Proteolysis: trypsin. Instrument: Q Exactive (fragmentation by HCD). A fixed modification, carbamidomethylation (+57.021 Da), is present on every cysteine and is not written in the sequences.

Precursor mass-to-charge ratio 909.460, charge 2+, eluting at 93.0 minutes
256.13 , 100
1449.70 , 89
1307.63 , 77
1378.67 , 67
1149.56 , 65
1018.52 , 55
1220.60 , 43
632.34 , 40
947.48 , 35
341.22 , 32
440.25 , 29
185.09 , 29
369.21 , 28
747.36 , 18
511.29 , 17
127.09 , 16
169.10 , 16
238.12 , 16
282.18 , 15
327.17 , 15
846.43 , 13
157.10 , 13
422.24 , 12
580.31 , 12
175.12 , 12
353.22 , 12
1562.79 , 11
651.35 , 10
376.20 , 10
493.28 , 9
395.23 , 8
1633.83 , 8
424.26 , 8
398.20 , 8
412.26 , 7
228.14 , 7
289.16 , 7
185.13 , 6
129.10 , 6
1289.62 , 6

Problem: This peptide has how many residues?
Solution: 19 amino acid residues.

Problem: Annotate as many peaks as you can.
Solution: 175.12: y1 +R, 289.16: y3 +GG, 376.20: y4 +S, 846.43: y8, 947.48: y9 +T, 1018.52: y10 +A, 1149.56: y11 +M, 1220.60: y12 +A, 1307.63: y13 +S, 1378.67: y14 +A, 1449.70: y15 +A, 1562.79: y16 +I, 1633.83: y17 +A, 185.09: b2 +SP, 256.13: b3 +A, 369.21: b4 +I, 440.25: b5 +A, 511.29: b6 +A, 1289.62: y13-18, 238.12: b3-18, 422.24: b5-18, 493.28: b6-18, 580.31: b7-18, 651.35: b8-18, 157.10: a2, 228.14: a3, 341.22: a4, 412.26: a5, 169.10: internal PA, 185.13: internal AI, 282.18: internal PAI, 353.22: internal PAIA, 424.26: internal PAIAA

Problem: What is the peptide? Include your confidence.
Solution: SPAIAASAMATLDELSGGR
Certainty: 0.99

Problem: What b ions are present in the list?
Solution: b2, b3, b4, b5 and b6.

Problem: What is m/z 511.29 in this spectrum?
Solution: The peak at m/z 511.29 is the ion b6, which here means the first 6 residues (SPAIAA), charge 1+.

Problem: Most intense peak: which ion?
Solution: That peak, m/z 256.13, is b3: the first 3 residues (SPA), charge 1+.

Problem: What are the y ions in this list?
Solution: y1, y3, y4, y8, y9, y10, y11, y12, y13, y14, y15, y16 and y17.